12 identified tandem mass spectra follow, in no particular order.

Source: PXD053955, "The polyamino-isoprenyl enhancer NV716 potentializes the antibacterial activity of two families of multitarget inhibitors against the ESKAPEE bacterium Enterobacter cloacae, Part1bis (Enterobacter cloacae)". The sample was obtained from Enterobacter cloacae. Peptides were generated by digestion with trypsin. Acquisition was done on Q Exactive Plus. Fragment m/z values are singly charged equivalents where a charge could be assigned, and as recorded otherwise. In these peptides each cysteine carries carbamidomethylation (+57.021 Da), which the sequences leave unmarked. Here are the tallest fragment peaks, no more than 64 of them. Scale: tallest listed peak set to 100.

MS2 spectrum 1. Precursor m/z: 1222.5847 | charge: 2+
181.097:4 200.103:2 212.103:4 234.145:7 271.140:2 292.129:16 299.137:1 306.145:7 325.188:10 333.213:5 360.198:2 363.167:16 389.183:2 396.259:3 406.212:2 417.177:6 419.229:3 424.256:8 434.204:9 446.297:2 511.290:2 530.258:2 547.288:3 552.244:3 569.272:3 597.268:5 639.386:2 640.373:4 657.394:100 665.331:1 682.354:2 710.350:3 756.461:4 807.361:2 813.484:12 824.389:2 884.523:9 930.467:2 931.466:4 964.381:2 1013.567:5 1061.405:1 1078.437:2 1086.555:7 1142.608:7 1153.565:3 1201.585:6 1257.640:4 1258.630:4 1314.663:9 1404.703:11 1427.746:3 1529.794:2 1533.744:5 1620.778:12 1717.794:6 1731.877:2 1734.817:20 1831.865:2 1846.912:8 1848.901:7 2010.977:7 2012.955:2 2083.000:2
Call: YQAAYLNSEFDEEAGVPNLVSK
Confidence in the match: 0.99
Identified fragments:
200.103,int. QA
212.103,int. PN
234.145,y(2)
271.140,int. QAA
292.129,b(2)
306.145,int. AAY
325.188,int. PNL
333.213,y(3)
363.167,b(3)
406.212,a(4)
417.177,b(4)-NH3
419.229,int. AAYL
424.256,int. VPNL
434.204,b(4)
446.297,y(4)
511.290,int. PNLVS
569.272,a(5)
597.268,b(5)
639.386,y(6)-H2O
640.373,y(6)-NH3
657.394,y(6)
682.354,a(6)
710.350,b(6)
756.461,y(7)
807.361,b(7)-NH3
813.484,y(8)
824.389,b(7)
884.523,y(9)
1013.567,y(10)
1142.608,y(11)
1257.640,y(12)
1404.703,y(13)
1533.744,y(14)
1620.778,y(15)
1717.794,y(16)-NH3
1734.817,y(16)
2010.977,y(18)

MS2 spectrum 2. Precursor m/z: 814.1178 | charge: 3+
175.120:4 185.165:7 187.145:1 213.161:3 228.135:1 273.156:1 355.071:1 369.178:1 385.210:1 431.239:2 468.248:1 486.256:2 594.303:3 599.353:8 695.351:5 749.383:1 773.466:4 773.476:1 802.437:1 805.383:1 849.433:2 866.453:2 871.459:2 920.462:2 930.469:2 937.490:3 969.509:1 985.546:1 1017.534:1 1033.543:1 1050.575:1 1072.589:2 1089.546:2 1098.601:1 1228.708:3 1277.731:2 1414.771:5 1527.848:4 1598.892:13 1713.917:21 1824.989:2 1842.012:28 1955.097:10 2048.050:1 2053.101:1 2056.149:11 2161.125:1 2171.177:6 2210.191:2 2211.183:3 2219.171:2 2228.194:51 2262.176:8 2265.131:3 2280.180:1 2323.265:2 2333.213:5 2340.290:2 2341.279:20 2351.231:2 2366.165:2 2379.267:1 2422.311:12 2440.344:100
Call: VLGDTIKDALGENILDRVETIR
Confidence in the match: 0.99
Identified fragments:
175.120,y(1)
185.165,a(2)
213.161,b(2)
228.135,int. NI
385.210,b(4)
468.248,b(5)-H2O
486.256,b(5)
599.353,y(5)-H2O
773.466,y(6)
871.459,y(7)-NH3
1228.708,y(10)
1414.771,y(12)
1527.848,y(13)
1598.892,y(14)
1713.917,y(15)
1824.989,y(16)-NH3
1842.012,y(16)
1955.097,y(17)
2056.149,y(18)
2171.177,y(19)
2210.191,y(20)-H2O
2211.183,y(20)-NH3
2228.194,y(20)
2323.265,y(21)-H2O
2341.279,y(21)
2440.344,prec

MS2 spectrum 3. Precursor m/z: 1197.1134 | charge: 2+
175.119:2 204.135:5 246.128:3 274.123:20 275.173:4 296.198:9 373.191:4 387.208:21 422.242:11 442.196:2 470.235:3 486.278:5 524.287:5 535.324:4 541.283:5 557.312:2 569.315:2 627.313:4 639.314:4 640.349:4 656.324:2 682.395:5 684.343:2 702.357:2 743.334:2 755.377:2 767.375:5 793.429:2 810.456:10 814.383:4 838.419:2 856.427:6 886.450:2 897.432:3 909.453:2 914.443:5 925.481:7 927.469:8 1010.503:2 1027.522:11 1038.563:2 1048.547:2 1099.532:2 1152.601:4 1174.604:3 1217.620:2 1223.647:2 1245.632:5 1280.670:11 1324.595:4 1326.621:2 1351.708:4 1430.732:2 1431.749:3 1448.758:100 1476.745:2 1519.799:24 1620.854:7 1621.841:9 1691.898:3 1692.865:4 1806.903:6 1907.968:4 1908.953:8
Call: LCLVTDATAPAGANIDQFIFAGK
Confidence in the match: 0.99
Identified fragments:
204.135,y(2)
246.128,a(2)
274.123,b(2)
275.173,y(3)
373.191,int. CLV
387.208,b(3)
422.242,y(4)
486.278,b(4)
524.287,int. PAGANI
535.324,y(5)
569.315,b(5)-H2O
682.395,y(6)
684.343,b(6)-H2O
702.357,b(6)
755.377,b(7)-H2O
793.429,y(7)-NH3
810.456,y(7)
856.427,b(8)-H2O
925.481,y(8)
927.469,b(9)-H2O
1038.563,y(9)
1152.601,y(10)
1223.647,y(11)
1280.670,y(12)
1351.708,y(13)
1448.758,y(14)
1519.799,y(15)
1620.854,y(16)
1691.898,y(17)
1806.903,y(18)
1907.968,y(19)

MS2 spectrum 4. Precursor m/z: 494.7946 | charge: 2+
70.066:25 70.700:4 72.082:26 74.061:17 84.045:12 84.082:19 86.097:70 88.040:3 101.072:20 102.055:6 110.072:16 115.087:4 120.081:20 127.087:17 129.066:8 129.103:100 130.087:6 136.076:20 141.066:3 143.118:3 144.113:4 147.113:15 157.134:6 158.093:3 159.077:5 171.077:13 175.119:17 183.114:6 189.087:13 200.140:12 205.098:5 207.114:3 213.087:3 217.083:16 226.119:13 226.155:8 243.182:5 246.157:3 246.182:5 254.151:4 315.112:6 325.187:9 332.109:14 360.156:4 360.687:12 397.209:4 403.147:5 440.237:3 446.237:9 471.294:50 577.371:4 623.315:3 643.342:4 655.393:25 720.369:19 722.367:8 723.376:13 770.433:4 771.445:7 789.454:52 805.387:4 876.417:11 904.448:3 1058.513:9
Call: AKPDFVALK
Confidence in the match: 0.90
Identified fragments:
70.066,immonium P
72.082,immonium V
84.082,immonium K-NH3
86.097,immonium L/I
88.040,immonium D
120.081,immonium F
129.103,y(1)-H2O
130.087,y(1)-NH3
147.113,y(1)
183.114,b(2)-NH3
200.140,b(2)
360.156,int. PDF
577.371,y(5)
643.342,int. PDFVAL
771.445,y(7)-H2O
789.454,y(7)

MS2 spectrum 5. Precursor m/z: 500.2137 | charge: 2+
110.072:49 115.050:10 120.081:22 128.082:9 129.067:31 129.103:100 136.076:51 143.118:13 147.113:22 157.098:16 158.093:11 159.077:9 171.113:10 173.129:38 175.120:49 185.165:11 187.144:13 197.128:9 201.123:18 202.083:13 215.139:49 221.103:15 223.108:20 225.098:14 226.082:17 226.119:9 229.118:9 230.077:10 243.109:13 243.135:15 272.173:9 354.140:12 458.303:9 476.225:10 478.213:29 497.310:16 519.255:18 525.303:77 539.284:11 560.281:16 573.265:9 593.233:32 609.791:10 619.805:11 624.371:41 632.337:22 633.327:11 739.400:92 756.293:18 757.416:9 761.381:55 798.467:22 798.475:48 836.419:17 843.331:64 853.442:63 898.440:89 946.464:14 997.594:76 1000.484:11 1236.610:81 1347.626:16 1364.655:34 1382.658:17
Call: GVSYDGMDR
Confidence in the match: 0.99
Identified fragments:
129.103,a(2)
136.076,immonium Y
157.098,b(2)
158.093,y(1)-NH3
175.120,y(1)
226.119,b(3)-H2O
478.213,y(4)
593.233,y(5)
756.293,y(6)
843.331,y(7)

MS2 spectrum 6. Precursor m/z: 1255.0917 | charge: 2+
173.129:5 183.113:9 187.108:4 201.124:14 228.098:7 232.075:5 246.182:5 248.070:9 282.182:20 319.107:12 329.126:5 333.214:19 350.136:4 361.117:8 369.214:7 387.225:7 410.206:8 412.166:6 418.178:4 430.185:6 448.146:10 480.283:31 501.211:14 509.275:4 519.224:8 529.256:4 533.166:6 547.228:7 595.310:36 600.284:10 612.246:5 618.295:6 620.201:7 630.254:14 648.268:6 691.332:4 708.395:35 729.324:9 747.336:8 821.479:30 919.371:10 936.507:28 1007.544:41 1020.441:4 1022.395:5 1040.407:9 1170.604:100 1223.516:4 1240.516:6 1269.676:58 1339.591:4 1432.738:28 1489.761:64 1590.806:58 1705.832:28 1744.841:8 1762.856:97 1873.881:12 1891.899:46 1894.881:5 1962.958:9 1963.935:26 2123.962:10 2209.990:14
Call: VTVSCAEGDTGYVYADILDFSVK
Confidence in the match: 0.99
Identified fragments:
173.129,a(2)
183.113,b(2)-H2O
187.108,int. VS
201.124,b(2)
232.075,int. CA
246.182,y(2)
248.070,int. SC
282.182,b(3)-H2O
319.107,int. SCA
333.214,y(3)
350.136,int. YAD
361.117,int. CAE
369.214,b(4)-H2O
387.225,b(4)
418.178,int. VSCA
480.283,y(4)
595.310,y(5)
600.284,b(6)-H2O
618.295,b(6)
708.395,y(6)
729.324,b(7)-H2O
747.336,b(7)
821.479,y(7)
936.507,y(8)
1007.544,y(9)
1020.441,b(10)
1170.604,y(10)
1240.516,b(12)
1269.676,y(11)
1339.591,b(13)
1432.738,y(12)
1489.761,y(13)
1590.806,y(14)
1705.832,y(15)
1744.841,y(16)-H2O
1762.856,y(16)
1873.881,y(17)-H2O
1891.899,y(17)
2209.990,y(20)

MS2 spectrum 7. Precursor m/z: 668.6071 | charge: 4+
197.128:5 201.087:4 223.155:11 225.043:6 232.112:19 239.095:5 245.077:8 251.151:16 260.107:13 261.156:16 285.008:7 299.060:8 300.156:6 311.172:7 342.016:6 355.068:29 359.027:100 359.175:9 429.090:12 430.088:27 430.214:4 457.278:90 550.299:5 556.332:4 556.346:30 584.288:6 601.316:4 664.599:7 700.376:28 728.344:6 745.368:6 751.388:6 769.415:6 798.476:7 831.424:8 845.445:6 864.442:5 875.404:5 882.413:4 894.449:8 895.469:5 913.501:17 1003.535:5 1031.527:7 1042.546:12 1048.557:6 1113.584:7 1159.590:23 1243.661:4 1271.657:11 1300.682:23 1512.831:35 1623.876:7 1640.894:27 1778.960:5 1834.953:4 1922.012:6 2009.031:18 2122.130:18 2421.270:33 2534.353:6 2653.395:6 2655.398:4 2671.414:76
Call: HLDALLSSGHQIVGVFTQPDRPAGR
Confidence in the match: 0.99
Identified fragments:
223.155,a(2)
251.151,b(2)
300.156,int. LDA
550.299,b(5)
556.332,y(5)
700.376,y(13)++
751.388,y(7)-NH3
769.415,y(22)+++
845.445,y(24)+++
1003.535,a(10)
1031.527,b(10)
1159.590,b(11)
1243.661,y(11)
1300.682,y(12)
1512.831,y(14)
1623.876,y(15)-NH3
1640.894,y(15)
1834.953,y(17)
1922.012,y(18)
2009.031,y(19)
2122.130,y(20)
2421.270,y(23)
2534.353,y(24)
2671.414,prec

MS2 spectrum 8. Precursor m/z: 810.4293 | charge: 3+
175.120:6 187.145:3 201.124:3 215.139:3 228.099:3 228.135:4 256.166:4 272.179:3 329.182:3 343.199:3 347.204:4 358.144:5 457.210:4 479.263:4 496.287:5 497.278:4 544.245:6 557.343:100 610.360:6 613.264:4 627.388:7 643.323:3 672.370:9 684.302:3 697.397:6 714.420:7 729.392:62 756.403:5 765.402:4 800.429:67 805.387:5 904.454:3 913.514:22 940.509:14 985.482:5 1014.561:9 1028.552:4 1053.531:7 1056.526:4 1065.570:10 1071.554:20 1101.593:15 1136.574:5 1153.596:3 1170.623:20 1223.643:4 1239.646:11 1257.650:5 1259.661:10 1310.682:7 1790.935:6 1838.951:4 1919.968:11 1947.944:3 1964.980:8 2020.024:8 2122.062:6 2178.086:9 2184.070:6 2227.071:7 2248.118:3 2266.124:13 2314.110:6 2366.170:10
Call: AALSKLSPEM[+15.9949]VSANTLAGDPITAR
Confidence in the match: 0.90
Identified fragments:
175.120,y(1)
187.145,int. TL-CO
201.124,int. LS
215.139,int. TL
256.166,b(3)
329.182,int. NTL
343.199,b(4)
347.204,y(3)
557.343,y(5)
672.370,y(6)
729.392,y(7)
800.429,y(8)
913.514,y(9)
1014.561,y(10)
1170.623,y(23)-H2O++

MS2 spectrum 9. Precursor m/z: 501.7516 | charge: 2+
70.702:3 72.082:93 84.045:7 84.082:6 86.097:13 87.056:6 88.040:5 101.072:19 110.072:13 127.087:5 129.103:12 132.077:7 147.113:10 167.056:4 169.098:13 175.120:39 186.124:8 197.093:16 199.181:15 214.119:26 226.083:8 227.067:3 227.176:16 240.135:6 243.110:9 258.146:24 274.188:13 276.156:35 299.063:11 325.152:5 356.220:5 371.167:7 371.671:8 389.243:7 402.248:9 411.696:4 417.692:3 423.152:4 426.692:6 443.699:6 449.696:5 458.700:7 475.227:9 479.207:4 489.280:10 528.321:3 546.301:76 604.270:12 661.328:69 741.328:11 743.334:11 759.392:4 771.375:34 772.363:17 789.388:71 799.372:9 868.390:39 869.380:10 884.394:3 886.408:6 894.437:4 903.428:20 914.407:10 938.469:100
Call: VNQDGSQVR
Confidence in the match: 0.99
Identified fragments:
72.082,immonium V
84.045,immonium Q-NH3
87.056,immonium N
88.040,immonium D
101.072,immonium Q
175.120,y(1)
186.124,a(2)
197.093,b(2)-NH3
214.119,b(2)
243.110,int. NQ
274.188,y(2)
325.152,b(3)-NH3
402.248,y(3)
489.280,y(4)
546.301,y(5)
661.328,y(6)
771.375,y(7)-H2O
772.363,y(7)-NH3
789.388,y(7)
886.408,y(8)-NH3
903.428,y(8)

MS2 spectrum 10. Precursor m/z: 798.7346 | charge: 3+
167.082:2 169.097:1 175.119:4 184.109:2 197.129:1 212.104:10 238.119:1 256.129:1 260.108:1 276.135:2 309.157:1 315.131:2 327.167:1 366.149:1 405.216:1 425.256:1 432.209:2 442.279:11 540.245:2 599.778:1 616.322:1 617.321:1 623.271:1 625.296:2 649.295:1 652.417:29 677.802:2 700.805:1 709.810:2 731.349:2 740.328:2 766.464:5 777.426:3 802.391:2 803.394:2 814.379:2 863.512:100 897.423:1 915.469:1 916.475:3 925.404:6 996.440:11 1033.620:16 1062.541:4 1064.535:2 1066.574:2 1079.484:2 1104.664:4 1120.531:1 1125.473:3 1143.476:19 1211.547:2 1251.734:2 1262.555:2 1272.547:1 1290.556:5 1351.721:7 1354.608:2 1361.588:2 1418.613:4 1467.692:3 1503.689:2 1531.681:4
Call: ASSIEHDGQAM[+15.9949]FAGLPNPLPVAR
Confidence in the match: 0.99
Identified fragments:
175.119,y(1)
184.109,int. PN-CO
197.129,int. PV
212.104,int. PN
276.135,int. FAG
309.157,int. PNP
366.149,int. AM[+15.9949]F
425.256,y(4)-NH3
442.279,y(4)
625.296,b(6)
652.417,y(6)
700.805,b(14)-H2O++
709.810,b(14)++
740.328,b(7)
766.464,y(7)
863.512,y(8)
925.404,b(9)
996.440,b(10)
1033.620,y(10)
1079.484,b(11)-CH4SO
1104.664,y(11)
1125.473,b(11)-H2O
1143.476,b(11)
1251.734,y(12)
1262.555,a(12)
1272.547,b(12)-H2O
1290.556,b(12)
1354.608,b(14)-CH4SO
1361.588,b(13)
1418.613,b(14)
1467.692,b(15)-CH4SO
1503.689,a(15)
1531.681,b(15)

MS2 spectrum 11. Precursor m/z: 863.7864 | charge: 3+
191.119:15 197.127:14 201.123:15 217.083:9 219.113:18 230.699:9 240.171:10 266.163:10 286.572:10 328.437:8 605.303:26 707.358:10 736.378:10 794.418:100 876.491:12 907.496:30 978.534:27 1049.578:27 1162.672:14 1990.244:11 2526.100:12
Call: FAPSPSGELHFGSLIAALGSYLQAR
Confidence in the match: 0.90
Identified fragments:
191.119,a(2)
201.123,int. SL
219.113,b(2)
794.418,y(7)
907.496,y(8)
978.534,y(9)
1049.578,y(10)
1162.672,y(11)

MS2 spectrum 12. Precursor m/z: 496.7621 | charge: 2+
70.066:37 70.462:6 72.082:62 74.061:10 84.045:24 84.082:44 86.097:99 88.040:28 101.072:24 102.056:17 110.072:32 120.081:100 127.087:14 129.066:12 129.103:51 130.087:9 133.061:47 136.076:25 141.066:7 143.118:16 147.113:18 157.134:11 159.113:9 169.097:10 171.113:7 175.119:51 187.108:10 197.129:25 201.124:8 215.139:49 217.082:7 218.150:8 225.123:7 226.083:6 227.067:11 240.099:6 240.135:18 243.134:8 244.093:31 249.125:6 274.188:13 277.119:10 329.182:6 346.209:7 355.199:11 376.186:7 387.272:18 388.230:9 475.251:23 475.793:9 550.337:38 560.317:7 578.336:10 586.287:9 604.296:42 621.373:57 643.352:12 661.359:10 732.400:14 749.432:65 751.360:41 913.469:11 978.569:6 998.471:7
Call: DQQAYIVR
Confidence in the match: 0.99
Identified fragments:
72.082,immonium V
84.045,immonium Q-NH3
86.097,immonium L/I
88.040,a(1)
101.072,immonium Q
136.076,immonium Y
175.119,y(1)
226.083,b(2)-H2O
227.067,b(2)-NH3
244.093,b(2)
274.188,y(2)
387.272,y(3)
550.337,y(4)
621.373,y(5)
732.400,y(6)-NH3
749.432,y(6)